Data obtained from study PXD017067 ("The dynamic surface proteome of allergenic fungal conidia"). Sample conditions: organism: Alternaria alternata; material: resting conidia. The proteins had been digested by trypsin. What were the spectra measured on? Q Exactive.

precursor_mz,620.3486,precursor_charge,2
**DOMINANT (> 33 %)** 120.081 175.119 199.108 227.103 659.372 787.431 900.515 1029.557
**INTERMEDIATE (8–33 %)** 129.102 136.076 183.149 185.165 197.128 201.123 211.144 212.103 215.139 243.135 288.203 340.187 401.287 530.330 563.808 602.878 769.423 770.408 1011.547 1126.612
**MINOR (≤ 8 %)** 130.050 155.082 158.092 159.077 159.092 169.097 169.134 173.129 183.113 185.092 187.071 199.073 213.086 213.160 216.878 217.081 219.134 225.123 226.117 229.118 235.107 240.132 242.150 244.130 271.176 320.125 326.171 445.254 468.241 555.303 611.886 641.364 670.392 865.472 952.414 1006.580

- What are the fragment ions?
  175.12 -> y1, 288.20 -> y2, 401.29 -> y3, 530.33 -> y4, 659.37 -> y5, 787.43 -> y6, 900.52 -> y7, 1029.56 -> y8, 1126.61 -> y9, 563.81 -> y9++, 211.14 -> b2, 340.19 -> b3, 158.09 -> y1-NH3, 271.18 -> y2-NH3, 641.36 -> y5-H2O, 769.42 -> y6-H2O, 770.41 -> y6-NH3, 1011.55 -> y8-H2O, 183.15 -> a2, 199.11 -> internal PE-CO, 215.14 -> internal EL-CO, 225.12 -> internal EL-H2O, 227.10 -> internal PE, 242.15 -> internal LQ, 243.14 -> internal EL, 468.24 -> internal PELQ

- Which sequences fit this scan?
  1. IPELQEELLR [near certain]